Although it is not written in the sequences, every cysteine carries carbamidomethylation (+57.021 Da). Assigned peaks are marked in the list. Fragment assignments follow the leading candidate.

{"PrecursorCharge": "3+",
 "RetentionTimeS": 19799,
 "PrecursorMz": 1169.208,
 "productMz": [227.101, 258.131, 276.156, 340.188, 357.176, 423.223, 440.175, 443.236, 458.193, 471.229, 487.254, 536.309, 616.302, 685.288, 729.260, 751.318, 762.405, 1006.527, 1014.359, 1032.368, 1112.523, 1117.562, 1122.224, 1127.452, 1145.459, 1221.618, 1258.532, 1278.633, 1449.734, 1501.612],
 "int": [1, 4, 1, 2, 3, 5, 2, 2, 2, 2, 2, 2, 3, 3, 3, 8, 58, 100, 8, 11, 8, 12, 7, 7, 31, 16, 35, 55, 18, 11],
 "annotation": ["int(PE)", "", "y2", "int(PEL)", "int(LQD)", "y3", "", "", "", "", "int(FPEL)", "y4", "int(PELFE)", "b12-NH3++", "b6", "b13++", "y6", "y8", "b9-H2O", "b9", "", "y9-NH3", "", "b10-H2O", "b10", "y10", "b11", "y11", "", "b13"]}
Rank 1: SSCEHQSDTLLQDVDAAAEGLGSQPFPELFEK
ID confidence: 0.90
Other contenders: nothing close
Calculated monoisotopic mass: 3504.5991 Da
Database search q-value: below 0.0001
Organism: Toxoplasma gondii
Precursor neutral mass: 3504.602 Da

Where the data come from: Organisms in this study: Homo sapiens and Toxoplasma gondii RH. Enzymatic digestion was performed using trypsin. Spectra were acquired on Q Exactive HF.